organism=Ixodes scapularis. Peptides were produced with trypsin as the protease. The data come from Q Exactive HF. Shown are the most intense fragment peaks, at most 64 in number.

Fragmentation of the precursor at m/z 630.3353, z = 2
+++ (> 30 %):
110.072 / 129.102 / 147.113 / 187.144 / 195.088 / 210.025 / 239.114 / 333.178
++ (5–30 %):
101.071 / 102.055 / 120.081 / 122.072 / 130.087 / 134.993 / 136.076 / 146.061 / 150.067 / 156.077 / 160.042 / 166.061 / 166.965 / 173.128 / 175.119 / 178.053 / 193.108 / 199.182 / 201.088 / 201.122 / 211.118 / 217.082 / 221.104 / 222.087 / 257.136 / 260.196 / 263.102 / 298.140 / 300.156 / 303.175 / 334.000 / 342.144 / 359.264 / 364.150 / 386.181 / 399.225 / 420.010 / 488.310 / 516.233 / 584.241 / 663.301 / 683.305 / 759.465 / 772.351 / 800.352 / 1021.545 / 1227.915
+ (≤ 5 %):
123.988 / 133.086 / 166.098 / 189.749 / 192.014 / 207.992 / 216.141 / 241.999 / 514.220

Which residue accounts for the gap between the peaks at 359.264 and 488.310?
The distance between the peaks is 129.046, which fits the residue mass of glutamate (E), 129.043.

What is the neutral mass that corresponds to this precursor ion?
M = (m/z − 1.00728) × 2 = 1258.656 Da.

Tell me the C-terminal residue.
That is lysine (K).

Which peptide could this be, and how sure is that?
THFDTVAEVLK [99%]

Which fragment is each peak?
| m/z | ion |
|---|---|
| 102.055 | imm. E |
| 110.072 | imm. H |
| 120.081 | imm. F |
| 129.102 | y(1)-H2O |
| 130.087 | y(1)-NH3 |
| 147.113 | y(1) |
| 211.118 | a(2) |
| 221.104 | b(2)-H2O |
| 239.114 | b(2) |
| 260.196 | y(2) |
| 300.156 | VAE internal |
| 359.264 | y(3) |
| 364.150 | FDT internal |
| 386.181 | b(3) |
| 399.225 | VAEV internal |
| 488.310 | y(4) |
| 584.241 | b(5)-H2O |
| 683.305 | b(6)-H2O |
| 759.465 | y(7) |
| 772.351 | b(7) |
| 1021.545 | y(9) |

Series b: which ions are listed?
b2, b3 and b7.